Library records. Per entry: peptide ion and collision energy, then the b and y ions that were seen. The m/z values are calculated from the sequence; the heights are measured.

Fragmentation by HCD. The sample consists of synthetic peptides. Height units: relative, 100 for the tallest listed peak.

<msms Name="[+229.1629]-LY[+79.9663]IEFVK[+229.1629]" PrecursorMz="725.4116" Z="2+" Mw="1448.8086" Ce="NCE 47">
<ions>
<Peak mz="343.254" intensity="100" ion="b1"/>
<Peak mz="376.276" intensity="84" ion="y1"/>
<Peak mz="475.344" intensity="23" ion="y2"/>
<Peak mz="586.284" intensity="62" ion="b2"/>
<Peak mz="622.413" intensity="13" ion="y3"/>
<Peak mz="699.368" intensity="17" ion="b3"/>
<Peak mz="751.455" intensity="10" ion="y4"/>
<Peak mz="828.411" intensity="33" ion="b4"/>
<Peak mz="975.479" intensity="8" ion="b5"/>
</ions>
</msms>

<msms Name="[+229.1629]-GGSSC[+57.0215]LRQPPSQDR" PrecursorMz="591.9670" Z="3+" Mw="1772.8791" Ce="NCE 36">
<ions>
<Peak mz="175.119" intensity="92" ion="y1"/>
<Peak mz="287.192" intensity="3" ion="b1"/>
<Peak mz="290.146" intensity="2" ion="y2"/>
<Peak mz="350.175" intensity="15" ion="y6²⁺"/>
<Peak mz="418.204" intensity="2" ion="y3"/>
<Peak mz="431.245" intensity="5" ion="b3"/>
<Peak mz="474.250" intensity="49" ion="b7²⁺"/>
<Peak mz="492.254" intensity="3" ion="y8²⁺"/>
<Peak mz="505.237" intensity="5" ion="y4"/>
<Peak mz="518.277" intensity="11" ion="b4"/>
<Peak mz="538.279" intensity="45" ion="b8²⁺"/>
<Peak mz="548.797" intensity="3" ion="y9²⁺"/>
<Peak mz="586.806" intensity="6" ion="b9²⁺"/>
<Peak mz="602.289" intensity="20" ion="y5"/>
<Peak mz="672.328" intensity="3" ion="y11²⁺"/>
<Peak mz="678.308" intensity="28" ion="b5"/>
<Peak mz="678.848" intensity="14" ion="b11²⁺"/>
<Peak mz="699.342" intensity="59" ion="y6"/>
<Peak mz="742.878" intensity="13" ion="b12²⁺"/>
<Peak mz="744.355" intensity="5" ion="y13²⁺"/>
<Peak mz="791.392" intensity="14" ion="b6"/>
<Peak mz="800.391" intensity="100" ion="b13²⁺"/>
<Peak mz="827.401" intensity="13" ion="y7"/>
<Peak mz="947.493" intensity="3" ion="b7"/>
</ions>
</msms>

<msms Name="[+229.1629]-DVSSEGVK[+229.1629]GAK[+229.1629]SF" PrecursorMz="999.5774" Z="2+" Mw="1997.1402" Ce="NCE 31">
<ions>
<Peak mz="345.197" intensity="34" ion="b1"/>
<Peak mz="444.266" intensity="26" ion="b2"/>
<Peak mz="531.298" intensity="13" ion="b3"/>
<Peak mz="548.350" intensity="10" ion="y6²⁺"/>
<Peak mz="610.376" intensity="15" ion="y3"/>
<Peak mz="618.330" intensity="12" ion="b4"/>
<Peak mz="626.395" intensity="28" ion="y8²⁺"/>
<Peak mz="630.864" intensity="11" ion="b8²⁺"/>
<Peak mz="738.435" intensity="33" ion="y5"/>
<Peak mz="747.372" intensity="36" ion="b5"/>
<Peak mz="777.948" intensity="11" ion="y11²⁺"/>
<Peak mz="827.482" intensity="100" ion="y12²⁺"/>
<Peak mz="873.522" intensity="67" ion="b11²⁺"/>
<Peak mz="903.462" intensity="18" ion="b7"/>
<Peak mz="917.038" intensity="49" ion="b12²⁺"/>
<Peak mz="1095.693" intensity="19" ion="y6"/>
<Peak mz="1251.782" intensity="26" ion="y8"/>
<Peak mz="1260.720" intensity="17" ion="b8"/>
<Peak mz="1467.857" intensity="7" ion="y10"/>
<Peak mz="1554.889" intensity="12" ion="y11"/>
<Peak mz="1653.958" intensity="8" ion="y12"/>
</ions>
</msms>

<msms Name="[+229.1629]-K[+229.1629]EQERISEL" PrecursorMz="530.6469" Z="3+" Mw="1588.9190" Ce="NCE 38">
<ions>
<Peak mz="132.102" intensity="27" ion="y1"/>
<Peak mz="261.145" intensity="2" ion="y2"/>
<Peak mz="294.218" intensity="17" ion="b1²⁺"/>
<Peak mz="348.177" intensity="5" ion="y3"/>
<Peak mz="358.739" intensity="34" ion="b2²⁺"/>
<Peak mz="422.768" intensity="31" ion="b3²⁺"/>
<Peak mz="487.290" intensity="100" ion="b4²⁺"/>
<Peak mz="565.340" intensity="7" ion="b5²⁺"/>
<Peak mz="617.362" intensity="14" ion="y5"/>
<Peak mz="665.398" intensity="4" ion="b7²⁺"/>
<Peak mz="729.919" intensity="7" ion="b8²⁺"/>
<Peak mz="746.404" intensity="7" ion="y6"/>
<Peak mz="874.463" intensity="11" ion="y7"/>
<Peak mz="1003.505" intensity="10" ion="y8"/>
</ions>
</msms>

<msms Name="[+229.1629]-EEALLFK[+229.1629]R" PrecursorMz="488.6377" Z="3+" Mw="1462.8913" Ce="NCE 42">
<ions>
<Peak mz="175.119" intensity="59" ion="y1"/>
<Peak mz="266.692" intensity="5" ion="y2²⁺"/>
<Peak mz="340.226" intensity="4" ion="y3²⁺"/>
<Peak mz="359.213" intensity="27" ion="b1"/>
<Peak mz="396.768" intensity="3" ion="y4²⁺"/>
<Peak mz="453.310" intensity="4" ion="y5²⁺"/>
<Peak mz="488.255" intensity="57" ion="b2"/>
<Peak mz="488.829" intensity="19" ion="y6²⁺"/>
<Peak mz="553.350" intensity="18" ion="y7²⁺"/>
<Peak mz="559.292" intensity="100" ion="b3"/>
<Peak mz="672.377" intensity="75" ion="b4"/>
<Peak mz="679.445" intensity="5" ion="y3"/>
<Peak mz="785.461" intensity="22" ion="b5"/>
<Peak mz="792.529" intensity="4" ion="y4"/>
<Peak mz="932.529" intensity="4" ion="b6"/>
<Peak mz="976.651" intensity="3" ion="y6"/>
<Peak mz="1105.693" intensity="5" ion="y7"/>
</ions>
</msms>

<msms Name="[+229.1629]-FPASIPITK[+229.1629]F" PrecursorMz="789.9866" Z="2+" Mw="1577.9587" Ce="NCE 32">
<ions>
<Peak mz="377.239" intensity="94" ion="b1"/>
<Peak mz="523.344" intensity="6" ion="y2"/>
<Peak mz="545.328" intensity="6" ion="b3"/>
<Peak mz="624.392" intensity="18" ion="y3"/>
<Peak mz="632.361" intensity="24" ion="b4"/>
<Peak mz="707.447" intensity="18" ion="b9²⁺"/>
<Peak mz="745.445" intensity="35" ion="b5"/>
<Peak mz="834.529" intensity="100" ion="y5"/>
<Peak mz="947.613" intensity="6" ion="y6"/>
<Peak mz="1034.645" intensity="6" ion="y7"/>
<Peak mz="1202.735" intensity="65" ion="y9"/>
</ions>
</msms>

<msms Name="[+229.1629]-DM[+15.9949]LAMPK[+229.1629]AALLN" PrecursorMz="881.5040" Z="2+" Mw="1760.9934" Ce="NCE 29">
<ions>
<Peak mz="133.061" intensity="3" ion="y1"/>
<Peak mz="246.145" intensity="3" ion="y2"/>
<Peak mz="345.197" intensity="35" ion="b1"/>
<Peak mz="492.233" intensity="9" ion="b2"/>
<Peak mz="605.317" intensity="9" ion="b3"/>
<Peak mz="631.356" intensity="15" ion="b7²⁺"/>
<Peak mz="666.875" intensity="25" ion="b8²⁺"/>
<Peak mz="676.354" intensity="16" ion="b4"/>
<Peak mz="702.393" intensity="53" ion="b9²⁺"/>
<Peak mz="758.935" intensity="100" ion="b10²⁺"/>
<Peak mz="807.394" intensity="26" ion="b5"/>
<Peak mz="815.477" intensity="100" ion="b11²⁺"/>
<Peak mz="955.614" intensity="36" ion="y7"/>
<Peak mz="1086.654" intensity="9" ion="y8"/>
<Peak mz="1157.691" intensity="7" ion="y9"/>
<Peak mz="1270.775" intensity="4" ion="y10"/>
<Peak mz="1417.811" intensity="3" ion="y11"/>
</ions>
</msms>

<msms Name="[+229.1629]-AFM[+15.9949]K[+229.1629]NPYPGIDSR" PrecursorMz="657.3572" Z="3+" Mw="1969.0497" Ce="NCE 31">
<ions>
<Peak mz="175.119" intensity="6" ion="y1"/>
<Peak mz="262.151" intensity="100" ion="y2"/>
<Peak mz="301.207" intensity="5" ion="b1"/>
<Peak mz="448.276" intensity="3" ion="b2"/>
<Peak mz="476.788" intensity="2" ion="b4²⁺"/>
<Peak mz="533.810" intensity="12" ion="b5²⁺"/>
<Peak mz="547.283" intensity="1" ion="y5"/>
<Peak mz="582.336" intensity="2" ion="b6²⁺"/>
<Peak mz="644.336" intensity="17" ion="y6"/>
<Peak mz="663.868" intensity="17" ion="b7²⁺"/>
<Peak mz="688.380" intensity="2" ion="y10²⁺"/>
<Peak mz="740.905" intensity="2" ion="b9²⁺"/>
<Peak mz="797.447" intensity="2" ion="b10²⁺"/>
<Peak mz="807.400" intensity="1" ion="y7"/>
<Peak mz="835.432" intensity="2" ion="y12²⁺"/>
<Peak mz="854.960" intensity="33" ion="b11²⁺"/>
<Peak mz="898.476" intensity="2" ion="b12²⁺"/>
<Peak mz="904.452" intensity="10" ion="y8"/>
<Peak mz="1018.495" intensity="2" ion="y9"/>
<Peak mz="1066.612" intensity="1" ion="b5"/>
</ions>
</msms>